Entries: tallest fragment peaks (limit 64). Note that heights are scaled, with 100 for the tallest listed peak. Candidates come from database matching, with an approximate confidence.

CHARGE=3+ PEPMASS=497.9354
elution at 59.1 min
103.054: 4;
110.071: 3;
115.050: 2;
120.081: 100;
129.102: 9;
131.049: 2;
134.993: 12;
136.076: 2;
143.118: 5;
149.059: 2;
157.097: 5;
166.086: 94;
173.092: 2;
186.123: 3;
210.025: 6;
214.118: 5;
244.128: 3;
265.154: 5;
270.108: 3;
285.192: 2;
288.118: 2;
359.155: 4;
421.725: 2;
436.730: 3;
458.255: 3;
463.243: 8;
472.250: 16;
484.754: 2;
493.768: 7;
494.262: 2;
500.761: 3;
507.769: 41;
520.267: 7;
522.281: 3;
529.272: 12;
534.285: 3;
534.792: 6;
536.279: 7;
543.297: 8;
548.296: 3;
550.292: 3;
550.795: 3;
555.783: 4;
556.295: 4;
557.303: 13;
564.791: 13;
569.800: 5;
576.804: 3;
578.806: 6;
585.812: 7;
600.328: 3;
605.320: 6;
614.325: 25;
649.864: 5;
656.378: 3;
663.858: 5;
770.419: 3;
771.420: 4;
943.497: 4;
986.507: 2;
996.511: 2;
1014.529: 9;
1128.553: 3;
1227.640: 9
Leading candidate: KRGTGGVDTAAVGGVF (confidence 0.99)
Modifications: none
Elemental formula: C64H106N20O21
Calculated monoisotopic mass: 1490.7841 Da
Precursor error: +0.2 ppm
Intensity explained: 70%
Bonds covered: 8 of 15
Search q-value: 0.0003
From protein: Creatine kinase B-type (CKB, P12277)
Precursor neutral mass: 1490.784 Da
Peptide ends: one end was not made by the enzyme
Assignments: 115.05 GG internal; 120.08 F immonium; 129.10 GV-CO internal; 157.10 GV internal; 166.09 y1; 173.09 TA internal; 214.12 GGV internal; 244.13 TAA internal; 265.15 y2; 270.11 DTA-H2O internal; 288.12 DTA internal; 359.16 DTAA internal; 436.73 b9(2+); 463.24 b10-H2O(2+); 472.25 b10(2+); 507.77 b11(2+); 548.30 b12-H2O(2+); 557.30 b12(2+); 576.80 b13-H2O(2+); 585.81 b13(2+); 605.32 b14-H2O(2+); 614.33 b14(2+); 656.38 b7; 663.86 b15(2+); 943.50 b10; 996.51 b11-H2O; 1014.53 b11; 1227.64 b14

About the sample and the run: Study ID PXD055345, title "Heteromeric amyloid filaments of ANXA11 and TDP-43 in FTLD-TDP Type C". Species: Homo sapiens. Conditions of this sample: material: prefrontal cortex, sarkosyl-insoluble filament extract; clinical group: FTLD-TDP type C; extract: sarkosyl-insoluble, chymotrypsin digest; fraction: 3. Digested with chymotrypsin. Spectra were recorded on Q Exactive Plus using HCD fragmentation.